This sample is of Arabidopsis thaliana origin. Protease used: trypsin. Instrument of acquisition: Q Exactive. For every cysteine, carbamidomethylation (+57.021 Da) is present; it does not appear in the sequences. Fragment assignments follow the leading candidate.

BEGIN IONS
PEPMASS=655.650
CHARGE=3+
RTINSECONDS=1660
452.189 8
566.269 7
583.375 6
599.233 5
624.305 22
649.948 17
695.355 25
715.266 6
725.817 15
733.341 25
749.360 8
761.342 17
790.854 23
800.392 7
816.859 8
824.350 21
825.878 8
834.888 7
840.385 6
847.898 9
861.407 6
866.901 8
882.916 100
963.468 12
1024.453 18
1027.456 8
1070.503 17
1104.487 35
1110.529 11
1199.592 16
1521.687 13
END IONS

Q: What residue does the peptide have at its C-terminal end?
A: Lysine, symbol K.

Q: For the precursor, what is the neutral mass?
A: Result 1963.928 Da; calc: (m/z − 1.00728) × 3.

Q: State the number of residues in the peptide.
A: It contains 17 residues.

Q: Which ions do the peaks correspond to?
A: {"y6": 695.355, "y10": 1199.592, "y12^2": 733.341, "y13^2": 790.854, "y15^2": 882.916, "b9": 1024.453, "b13": 1521.687, "b13^2": 761.342, "b14^2": 825.878, "b15^2": 861.407, "b14-H2O^2": 816.859, "int NHEA": 452.189}

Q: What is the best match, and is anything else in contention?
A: {"TVALDHEEEFVNHEAPK": "confident"}

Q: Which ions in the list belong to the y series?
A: y6, y10, y12, y13 and y15.